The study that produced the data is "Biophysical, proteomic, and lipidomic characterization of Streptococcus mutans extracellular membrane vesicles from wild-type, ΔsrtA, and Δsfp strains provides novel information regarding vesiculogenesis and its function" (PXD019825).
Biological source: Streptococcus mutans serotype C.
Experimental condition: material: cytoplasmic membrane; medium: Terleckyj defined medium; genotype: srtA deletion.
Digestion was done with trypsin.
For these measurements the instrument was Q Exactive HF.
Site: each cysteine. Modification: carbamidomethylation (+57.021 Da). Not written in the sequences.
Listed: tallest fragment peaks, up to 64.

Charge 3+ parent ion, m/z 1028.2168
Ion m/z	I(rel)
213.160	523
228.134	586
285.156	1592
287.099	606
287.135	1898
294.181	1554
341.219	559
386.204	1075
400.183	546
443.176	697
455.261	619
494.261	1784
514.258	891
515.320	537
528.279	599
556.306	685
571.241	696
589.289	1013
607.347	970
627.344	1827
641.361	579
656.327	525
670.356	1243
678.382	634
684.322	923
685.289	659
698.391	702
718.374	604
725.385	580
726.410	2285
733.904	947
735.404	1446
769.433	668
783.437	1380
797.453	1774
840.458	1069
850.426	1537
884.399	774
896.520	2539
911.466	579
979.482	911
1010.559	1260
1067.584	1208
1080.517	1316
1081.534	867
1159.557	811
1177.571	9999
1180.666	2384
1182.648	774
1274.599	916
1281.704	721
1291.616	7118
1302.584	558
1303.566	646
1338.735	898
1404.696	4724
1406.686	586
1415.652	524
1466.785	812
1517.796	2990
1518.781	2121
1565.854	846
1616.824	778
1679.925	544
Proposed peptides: {"VKNGDIVAVNGITGQVIINPTEDQIAEFK": "99%"}
Calculated mass: 3081.6346 Da; Intensity explained: 80%; Bonds covered: 22 of 28; Protein: Phosphoenolpyruvate-protein phosphotransferase (ptsI, P45595); Species: Streptococcus mutans; Precursor neutral mass: 3081.629 Da
Assigned peaks: y2 = 294.181, y4 = 494.261, y5 = 607.347, y6 = 735.404, y7 = 850.426, y8 = 979.482, y9 = 1080.517, y10 = 1177.571, y10^2 = 589.289, y11 = 1291.616, y12 = 1404.696, y13 = 1517.796, b5 = 514.258, b6 = 627.344, b7 = 726.410, b8 = 797.453, b9 = 896.520, b10 = 1010.559, b11 = 1067.584, b12 = 1180.666, b13 = 1281.704, b13^2 = 641.361, b14 = 1338.735, b15 = 1466.785, b15^2 = 733.904, b16 = 1565.854, b16^2 = 783.437, y6-NH3 = 718.374, y10-H2O = 1159.557, y11-NH3 = 1274.599, b15-NH3^2 = 725.385, int IV = 213.160, int QV = 228.134, int AVN = 285.156, int NGD = 287.099, int TGQ = 287.135, int QVI = 341.219, int NGIT = 386.204, int NGDI = 400.183, int PTED = 443.176, int PTEDQI = 684.322